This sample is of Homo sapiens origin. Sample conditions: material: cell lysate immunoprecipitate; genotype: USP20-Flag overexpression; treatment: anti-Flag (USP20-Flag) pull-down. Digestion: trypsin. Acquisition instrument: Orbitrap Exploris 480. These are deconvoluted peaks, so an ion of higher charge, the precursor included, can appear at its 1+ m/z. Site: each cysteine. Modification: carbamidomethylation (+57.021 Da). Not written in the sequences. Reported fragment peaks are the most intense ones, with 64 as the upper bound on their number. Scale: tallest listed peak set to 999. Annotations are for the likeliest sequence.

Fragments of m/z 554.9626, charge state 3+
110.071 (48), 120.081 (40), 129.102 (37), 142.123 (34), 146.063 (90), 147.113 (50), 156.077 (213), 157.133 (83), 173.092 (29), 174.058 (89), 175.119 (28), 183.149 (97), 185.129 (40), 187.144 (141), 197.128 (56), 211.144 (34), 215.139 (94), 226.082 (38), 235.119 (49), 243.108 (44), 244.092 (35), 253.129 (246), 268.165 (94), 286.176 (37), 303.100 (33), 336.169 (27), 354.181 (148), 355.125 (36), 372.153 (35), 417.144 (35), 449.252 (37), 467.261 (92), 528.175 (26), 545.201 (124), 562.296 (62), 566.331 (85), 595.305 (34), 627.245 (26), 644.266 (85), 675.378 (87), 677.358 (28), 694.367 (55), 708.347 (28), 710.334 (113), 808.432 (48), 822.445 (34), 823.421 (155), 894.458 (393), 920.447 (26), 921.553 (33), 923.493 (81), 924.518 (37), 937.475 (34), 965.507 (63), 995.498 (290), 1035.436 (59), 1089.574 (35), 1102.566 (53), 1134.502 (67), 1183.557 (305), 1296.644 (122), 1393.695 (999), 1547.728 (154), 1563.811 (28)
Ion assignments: y1 +K = 147.11 | y11 = 1183.56 | y12 +I = 1296.64 | y13 +P = 1393.70 | y15 +GI = 1563.81 | a2 = 129.10 | internal GEG-H2O = 226.08 | internal GEG = 244.09 | internal GIP = 268.17 | immonium H = 110.07
Candidate: VGIPIGEGAHDEEVLK
Certainty: very low
Other candidates: none
Precursor neutral mass: 1661.866 Da